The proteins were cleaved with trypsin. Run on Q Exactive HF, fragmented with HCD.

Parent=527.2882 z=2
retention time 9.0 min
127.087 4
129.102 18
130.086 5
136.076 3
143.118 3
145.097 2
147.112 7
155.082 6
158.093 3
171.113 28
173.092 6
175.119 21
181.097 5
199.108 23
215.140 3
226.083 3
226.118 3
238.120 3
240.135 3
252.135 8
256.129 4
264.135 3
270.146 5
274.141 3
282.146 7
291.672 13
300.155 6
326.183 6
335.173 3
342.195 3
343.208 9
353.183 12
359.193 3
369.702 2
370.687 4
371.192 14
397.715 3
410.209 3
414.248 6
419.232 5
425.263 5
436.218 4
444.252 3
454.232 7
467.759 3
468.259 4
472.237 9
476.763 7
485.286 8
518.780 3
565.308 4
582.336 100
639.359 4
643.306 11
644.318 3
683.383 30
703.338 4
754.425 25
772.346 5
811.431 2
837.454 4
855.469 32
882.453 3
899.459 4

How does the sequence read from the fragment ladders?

Neutral precursor mass: 1052.562 Da, from m/z 527.2882 at charge 2+.

With water plus a proton (19.018) as the starting point, the y ladder from the C-terminus reads:
y1 175.119: +156.101 = R
y3 343.208: +168.089 = a gap consistent with A + P
y4 414.248: +71.040 = A
y5 485.286: +71.038 = A
y6 582.336: +97.050 = P
y7 683.383: +101.047 = T
y8 754.425: +71.042 = A
y9 855.469: +101.044 = T
From the last y ion to the whole peptide (MH+): 198.10 = a gap consistent with P + T

The b series goes from the N-terminus, and its starting value is a proton (1.007):
b2 199.108: +198.101 = a gap consistent with P + T
b3 300.155: +101.047 = T
b4 371.192: +71.037 = A
b5 472.237: +101.045 = T

The steps fix <gap 198.101>TATPAA<gap 168.089>R, where a mass stands for residues that they leave open.

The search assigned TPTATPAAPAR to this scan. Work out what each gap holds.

TP accounts for the 198.101 gap (calc. 198.100).
PA accounts for the 168.089 gap (calc. 168.090).
The peptide's calculated mass is 1052.561 Da.

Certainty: confident
Ions assigned: 145.097 int(TA-CO); 155.082 int(TA-H2O); 158.093 y1-NH3; 171.113 a2; 173.092 int(TA); 175.119 y1; 181.097 b2-H2O; 199.108 b2; 240.135 int(PAA); 252.135 int(PTA-H2O); 256.129 int(TAT-H2O); 270.146 int(PTA); 274.141 int(TAT); 282.146 b3-H2O; 291.672 y6++; 300.155 b3; 326.183 y3-NH3; 342.195 y7++; 343.208 y3; 353.183 b4-H2O; 371.192 b4; 414.248 y4; 419.232 y9-H2O++; 454.232 b5-H2O; 467.759 y10-H2O++; 468.259 y5-NH3; 472.237 b5; 476.763 y10++; 485.286 y5; 518.780 p-NH3++; 565.308 y6-NH3; 582.336 y6; 683.383 y7; 754.425 y8; 837.454 y9-H2O; 855.469 y9